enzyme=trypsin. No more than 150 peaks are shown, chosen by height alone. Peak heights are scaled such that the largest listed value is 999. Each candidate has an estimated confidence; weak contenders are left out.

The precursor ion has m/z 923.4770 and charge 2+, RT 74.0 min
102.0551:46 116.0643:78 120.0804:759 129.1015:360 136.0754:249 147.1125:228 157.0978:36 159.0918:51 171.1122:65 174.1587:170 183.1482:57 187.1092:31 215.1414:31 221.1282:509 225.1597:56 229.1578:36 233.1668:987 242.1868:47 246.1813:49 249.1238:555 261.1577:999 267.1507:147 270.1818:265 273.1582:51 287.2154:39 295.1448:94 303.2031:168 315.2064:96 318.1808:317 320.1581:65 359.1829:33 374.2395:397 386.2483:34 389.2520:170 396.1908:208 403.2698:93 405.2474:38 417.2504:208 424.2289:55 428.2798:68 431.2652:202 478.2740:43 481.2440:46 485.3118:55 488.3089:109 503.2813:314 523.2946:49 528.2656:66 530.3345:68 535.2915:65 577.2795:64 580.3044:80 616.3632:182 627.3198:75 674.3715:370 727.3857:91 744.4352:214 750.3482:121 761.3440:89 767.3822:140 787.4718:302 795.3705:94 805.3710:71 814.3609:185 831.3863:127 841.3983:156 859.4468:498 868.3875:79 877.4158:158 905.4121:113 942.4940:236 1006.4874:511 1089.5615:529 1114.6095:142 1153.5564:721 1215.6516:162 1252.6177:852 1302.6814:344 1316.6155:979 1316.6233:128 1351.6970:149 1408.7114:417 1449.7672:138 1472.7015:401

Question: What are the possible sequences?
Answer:
#1 LFLGVYFM[Oxidation]DQIEAGVK | secure, 99%

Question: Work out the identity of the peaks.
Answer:
261.1577	b2
233.1668	a2
1316.6155	y11
1252.6177	y11-CH4SO
120.0804	Imm-F
1153.5564	y10
1089.5615	y10-CH4SO
1006.4874	y9
859.4468	y8
1408.7114	y13-CH4SO
1472.7015	b12
374.2395	b3
129.1015	y1-H2O
318.1808	int. FLG
503.2813	y5
270.1818	int. LGV
136.0754	Imm-Y
147.1125	y1
744.4352	y7
417.2504	int. FLGV
431.2652	b4
616.3632	y6
303.2031	y3
403.2698	a4
727.3857	y7-NH3
530.3345	b5
320.1581	int. GVY
171.1122	int. LG
577.2795	y10^2
246.1813	y2
102.0551	Imm-E
229.1578	y2-NH3
157.0978	int. GV

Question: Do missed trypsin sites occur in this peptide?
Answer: Missed sites: 0.

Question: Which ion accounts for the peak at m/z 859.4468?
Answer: m/z: 859.4468 | Ion: y8 | Description: the last 8 residues (DQIEAGVK), charge 1+

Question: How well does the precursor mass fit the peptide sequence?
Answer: From the calculated m/z, 923.4764, an error of +0.6 ppm follows.